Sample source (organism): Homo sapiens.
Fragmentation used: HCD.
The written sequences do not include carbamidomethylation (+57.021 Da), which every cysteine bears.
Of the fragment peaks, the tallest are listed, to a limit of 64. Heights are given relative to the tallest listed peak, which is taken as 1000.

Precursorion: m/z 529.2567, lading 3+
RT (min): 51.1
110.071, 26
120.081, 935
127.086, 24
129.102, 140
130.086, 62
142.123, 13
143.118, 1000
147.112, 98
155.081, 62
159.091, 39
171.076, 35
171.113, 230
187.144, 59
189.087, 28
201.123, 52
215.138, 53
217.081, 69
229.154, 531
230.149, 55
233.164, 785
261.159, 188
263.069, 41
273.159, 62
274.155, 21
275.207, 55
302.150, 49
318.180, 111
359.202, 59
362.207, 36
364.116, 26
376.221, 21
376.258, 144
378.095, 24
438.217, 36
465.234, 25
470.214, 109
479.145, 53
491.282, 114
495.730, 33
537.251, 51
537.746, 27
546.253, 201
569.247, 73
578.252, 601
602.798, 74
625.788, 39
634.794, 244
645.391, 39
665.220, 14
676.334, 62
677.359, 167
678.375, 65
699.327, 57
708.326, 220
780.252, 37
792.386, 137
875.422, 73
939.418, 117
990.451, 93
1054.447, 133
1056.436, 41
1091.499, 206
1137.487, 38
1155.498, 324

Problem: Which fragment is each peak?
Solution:
  147.112 y1
  275.207 y2
  376.258 y3
  491.282 y4
  677.359 y5
  792.386 y6
  939.418 y7
  470.214 y7^2
  1054.447 y8
  1155.498 y9
  578.252 y9^2
  634.794 y10^2
  708.326 y11^2
  171.113 b2
  318.180 b3
  129.102 y1-H2O
  130.086 y1-NH3
  875.422 y7-CH4SO
  438.217 y7-CH4SO^2
  990.451 y8-CH4SO
  1091.499 y9-CH4SO
  1137.487 y9-H2O
  546.253 y9-CH4SO^2
  569.247 y9-H2O^2
  602.798 y10-CH4SO^2
  625.788 y10-H2O^2
  699.327 y11-H2O^2
  143.118 a2
  187.144 int IT-CO
  189.087 int TD-CO
  215.138 int IT
  217.081 int TD
  230.149 int TK
  233.164 int LF-CO
  261.159 int LF
  263.069 int DM(ox)
  362.207 int FIT
  364.116 int TDM(ox)
  378.095 int DM(ox)D
  479.145 int TDM(ox)D
  120.081 imm(F)
  159.091 imm(W)

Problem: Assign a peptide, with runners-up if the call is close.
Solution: GLFITDM(ox)DWDTKK
ID confidence: 99%

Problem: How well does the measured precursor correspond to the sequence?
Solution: Theoretical m/z 529.2571; mass error -0.7 ppm.

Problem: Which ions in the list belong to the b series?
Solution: b2 and b3.

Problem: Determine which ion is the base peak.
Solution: Ion: a2. m/z: 143.118. Corresponds to the first 2 residues (GL), charge 1+, minus CO.